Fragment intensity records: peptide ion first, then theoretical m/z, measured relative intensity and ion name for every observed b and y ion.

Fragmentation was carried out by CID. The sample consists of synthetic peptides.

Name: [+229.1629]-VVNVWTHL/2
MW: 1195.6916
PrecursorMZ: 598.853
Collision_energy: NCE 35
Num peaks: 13
269.161 34 y2
329.239 3 b1
370.208 17 y3
428.307 3 b2
533.306 100 b7(2+)
542.350 63 b3
556.288 11 y4
641.418 28 b4
655.356 2 y5
769.399 1 y6
827.498 43 b5
868.468 4 y7
928.545 92 b6

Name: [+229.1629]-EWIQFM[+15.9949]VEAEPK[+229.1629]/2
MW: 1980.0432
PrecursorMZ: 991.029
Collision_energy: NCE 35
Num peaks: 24
359.213 12 b1
376.276 13 y1
473.328 100 y2
545.292 18 b2
602.371 8 y3
658.376 24 b3
662.344 1 y9(2+)
673.408 24 y4
786.435 26 b4
802.451 19 y5
811.926 1 y11(2+)
901.519 14 y6
933.503 20 b5
1048.555 7 y7
1080.539 8 b6
1179.607 8 b7
1195.623 8 y8
1308.650 10 b8
1323.682 10 y9
1379.687 8 b9
1436.766 4 y10
1508.729 33 b10
1605.782 2 b11
1622.845 4 y11

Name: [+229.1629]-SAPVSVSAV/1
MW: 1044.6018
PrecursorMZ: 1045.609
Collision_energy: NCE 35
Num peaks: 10
317.202 7 b1
388.239 34 b2
485.292 5 b3
584.361 43 b4
658.377 18 y7
671.393 62 b5
729.414 7 y8
770.461 100 b6
857.493 78 b7
928.530 83 b8

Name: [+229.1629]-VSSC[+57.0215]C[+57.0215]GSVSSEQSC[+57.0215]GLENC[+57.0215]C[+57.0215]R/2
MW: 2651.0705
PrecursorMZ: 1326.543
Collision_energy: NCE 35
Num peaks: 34
416.271 6 b2
495.180 7 y3
503.303 6 b3
609.223 37 y4
663.333 11 b4
738.266 17 y5
823.364 14 b5
851.350 8 y6
880.385 18 b6
886.853 1 y15(2+)
908.371 36 y7
967.417 55 b7
995.380 2 y17(2+)
1066.486 63 b8
1068.402 32 y8
1075.395 1 y18(2+)
1153.518 41 b9
1155.434 57 y9
1162.427 5 y20(2+)
1240.550 22 b10
1283.493 61 y10
1369.593 53 b11
1412.535 24 y11
1497.651 37 b12
1499.567 43 y12
1584.683 19 b13
1586.599 100 y13
1685.668 23 y14
1744.714 14 b14
1772.700 14 y15
1801.735 9 b15
1829.721 25 y16
1914.819 17 b16
1989.752 13 y17

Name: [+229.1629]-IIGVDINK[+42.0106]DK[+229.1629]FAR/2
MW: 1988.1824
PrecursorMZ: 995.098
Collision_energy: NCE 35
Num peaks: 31
343.254 22 b1
393.224 2 y3
456.338 18 b2
513.360 20 b3
575.333 2 y7(2+)
612.428 18 b4
631.875 17 y8(2+)
689.388 4 y9(2+)
727.455 71 b5
738.922 41 y10(2+)
750.482 100 y4
767.433 6 y11(2+)
798.990 3 b10(2+)
823.975 15 y12(2+)
840.539 11 b6
865.509 9 y5
872.524 5 b11(2+)
908.043 11 b12(2+)
954.582 66 b7
1035.615 7 y6
1124.688 7 b8
1149.658 16 y7
1239.715 71 b9
1262.742 72 y8
1377.769 26 y9
1476.837 7 y10
1533.859 35 y11
1596.973 7 b10
1646.943 32 y12
1744.041 2 b11
1815.078 10 b12

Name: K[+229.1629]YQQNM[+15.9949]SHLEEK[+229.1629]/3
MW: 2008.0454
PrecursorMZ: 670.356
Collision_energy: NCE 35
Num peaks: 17
376.276 2 y1
442.756 4 y5(2+)
486.272 1 y6(2+)
505.318 4 y2
521.328 2 b2
616.811 2 y8(2+)
631.811 5 b8(2+)
634.361 11 y3
649.387 100 b3
688.353 3 b9(2+)
747.445 7 y4
752.874 3 b10(2+)
777.446 1 b4
817.396 2 b11(2+)
884.504 2 y5
891.489 1 b5
971.536 1 y6

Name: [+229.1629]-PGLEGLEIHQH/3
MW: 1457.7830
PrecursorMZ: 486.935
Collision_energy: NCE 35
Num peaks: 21
156.077 5 y1
211.101 4 y3(2+)
267.643 23 y4(2+)
284.135 9 y2
332.164 8 y5(2+)
384.244 16 b2
388.706 14 y6(2+)
417.217 33 y7(2+)
421.194 40 y3
497.328 36 b3
534.278 58 y4
588.335 31 b9(2+)
626.371 42 b4
652.364 45 b10(2+)
663.321 64 y5
683.393 100 b5
776.405 7 y6
796.477 29 b6
833.426 15 y7
925.519 23 b7
1038.603 9 b8

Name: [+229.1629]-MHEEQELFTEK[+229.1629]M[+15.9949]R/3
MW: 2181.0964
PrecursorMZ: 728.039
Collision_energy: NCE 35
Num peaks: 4
507.232 33 b6(2+)
563.774 33 b7(2+)
911.454 33 y12(2+)
1013.456 100 b6

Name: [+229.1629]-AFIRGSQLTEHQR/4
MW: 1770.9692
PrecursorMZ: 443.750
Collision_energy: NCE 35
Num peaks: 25
175.119 7 y1
220.622 22 y3(2+)
285.143 4 y4(2+)
301.207 2 b1
303.178 18 y2
304.495 4 y7(3+)
335.667 5 y5(2+)
359.234 8 b4(2+)
387.745 3 b5(2+)
392.209 3 y6(2+)
431.261 15 b6(2+)
440.236 14 y3
448.276 3 b2
491.264 15 y12(3+)
495.290 100 b7(2+)
528.265 5 y9(2+)
533.293 13 b12(3+)
551.832 63 b8(2+)
561.360 5 b3
569.279 31 y4
602.356 20 b9(2+)
666.877 36 b10(2+)
670.327 14 y5
735.407 2 b11(2+)
736.392 2 y12(2+)

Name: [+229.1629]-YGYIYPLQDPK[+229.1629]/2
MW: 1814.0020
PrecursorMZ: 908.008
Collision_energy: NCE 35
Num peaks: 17
376.276 6 y1
393.234 2 b1
450.255 3 b2
473.328 100 y2
588.355 2 y3
613.318 11 b3
716.414 1 y4
726.402 16 b4
829.498 2 y5
889.466 28 b5
926.551 13 y6
1089.614 9 y7
1099.603 3 b7
1202.698 3 y8
1227.661 5 b8
1342.688 84 b9
1422.783 2 y10

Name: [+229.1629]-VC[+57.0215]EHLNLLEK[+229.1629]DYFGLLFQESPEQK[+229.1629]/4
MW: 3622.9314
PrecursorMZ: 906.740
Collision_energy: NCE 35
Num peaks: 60
329.239 2 b1
365.718 5 y4(2+)
376.276 9 y1
409.234 4 y5(2+)
434.731 1 b5(2+)
473.756 4 y6(2+)
489.269 2 b2
491.753 2 b6(2+)
504.334 5 y2
548.295 2 b7(2+)
565.660 1 b10(3+)
604.837 5 b8(2+)
611.319 3 y8(2+)
618.312 1 b3
633.377 4 y3
658.357 4 b12(3+)
667.861 2 y9(2+)
669.358 3 b9(2+)
707.380 5 b13(3+)
724.403 2 y10(2+)
726.387 10 b14(3+)
730.430 42 y4
752.914 1 y11(2+)
755.371 3 b4
764.082 29 b15(3+)
801.776 38 b16(3+)
806.098 6 y16(3+)
817.462 27 y5
826.448 2 y12(2+)
843.793 8 y17(3+)
847.987 5 b10(2+)
850.799 25 b17(3+)
868.455 4 b5
881.488 2 y18(3+)
893.485 15 b18(3+)
919.502 1 y19(3+)
936.500 22 b19(3+)
946.504 10 y6
957.197 2 y20(3+)
965.493 100 y14(2+)
982.498 1 b6
987.032 6 b12(2+)
997.861 2 b21(3+)
1002.883 1 y21(3+)
1040.875 7 b22(3+)
1045.897 1 y22(3+)
1060.566 8 b13(2+)
1074.563 6 y7
1083.562 14 b23(3+)
1089.077 4 b14(2+)
1095.582 1 b7
1144.122 2 y15(2+)
1145.619 12 b15(2+)
1202.161 22 b16(2+)
1208.666 2 b8
1221.631 6 y8
1275.695 14 b17(2+)
1339.724 6 b18(2+)
1404.246 9 b19(2+)
1447.799 10 y10